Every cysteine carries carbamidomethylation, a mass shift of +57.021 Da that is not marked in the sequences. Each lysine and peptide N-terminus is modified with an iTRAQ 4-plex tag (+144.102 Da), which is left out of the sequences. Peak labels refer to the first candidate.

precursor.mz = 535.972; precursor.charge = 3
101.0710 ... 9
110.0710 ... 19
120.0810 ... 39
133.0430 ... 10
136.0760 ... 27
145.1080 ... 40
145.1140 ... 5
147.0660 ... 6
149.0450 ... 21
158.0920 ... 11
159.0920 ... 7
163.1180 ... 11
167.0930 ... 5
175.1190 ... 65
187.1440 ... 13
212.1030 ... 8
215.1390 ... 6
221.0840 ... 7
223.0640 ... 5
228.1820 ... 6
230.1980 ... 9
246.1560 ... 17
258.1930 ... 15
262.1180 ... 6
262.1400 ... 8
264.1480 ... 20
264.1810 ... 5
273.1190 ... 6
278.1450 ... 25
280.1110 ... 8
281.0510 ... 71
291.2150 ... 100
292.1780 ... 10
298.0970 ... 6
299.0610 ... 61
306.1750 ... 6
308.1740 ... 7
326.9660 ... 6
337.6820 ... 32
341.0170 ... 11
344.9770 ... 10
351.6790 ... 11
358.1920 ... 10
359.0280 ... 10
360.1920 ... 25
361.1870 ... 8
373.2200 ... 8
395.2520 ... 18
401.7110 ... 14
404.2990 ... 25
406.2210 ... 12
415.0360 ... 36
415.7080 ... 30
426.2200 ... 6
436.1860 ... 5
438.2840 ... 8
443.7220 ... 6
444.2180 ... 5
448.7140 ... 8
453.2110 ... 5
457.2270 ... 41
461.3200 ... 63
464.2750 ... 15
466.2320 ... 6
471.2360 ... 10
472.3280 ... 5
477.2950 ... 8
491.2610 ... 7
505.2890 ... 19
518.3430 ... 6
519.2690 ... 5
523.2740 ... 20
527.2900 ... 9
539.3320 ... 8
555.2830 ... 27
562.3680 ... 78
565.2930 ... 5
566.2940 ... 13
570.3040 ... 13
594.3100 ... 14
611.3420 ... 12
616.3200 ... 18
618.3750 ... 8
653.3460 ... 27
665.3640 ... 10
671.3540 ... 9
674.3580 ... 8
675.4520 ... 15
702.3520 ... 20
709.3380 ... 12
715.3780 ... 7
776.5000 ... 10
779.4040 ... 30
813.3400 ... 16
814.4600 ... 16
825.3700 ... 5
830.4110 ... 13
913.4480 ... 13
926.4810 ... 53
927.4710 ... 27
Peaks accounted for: y1 +K (291.2150) | y2 +I (404.2990) | y3 +G (461.3200) | y4 +T (562.3680) | y5 +L (675.4520) | y6 +T (776.5000) | b1 +L (258.1930) | b2 +H (395.2520) | b3 +C (555.2830) | b3^2 (278.1450) | b4 +F (702.3520) | b4^2 (351.6790) | b5 +Q (830.4110) | b5^2 (415.7080) | b6^2 +T (466.2320) | b6-18 (913.4480) | b6-18^2 (457.2270) | a1 (230.1980) | a3 (527.2900) | a4 (674.3580) | immonium Q (101.0710) | immonium H (110.0710) | immonium F (120.0810) | immonium C(cam) (133.0430) | whole tag (145.1080)
Plausible peptides:
#1 LHCFQTLTGIK 99%
Mods: only the fixed ones | Formula: C67[13C]6H120N18[15N]2O18S | Calculated mass: 1604.8952 Da

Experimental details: The sample was taken from Mus musculus. The sample: material: sperm; itraq mix: Cmtm4 knockout and wild type. The protease here was trypsin. Acquisition instrument: Q Exactive.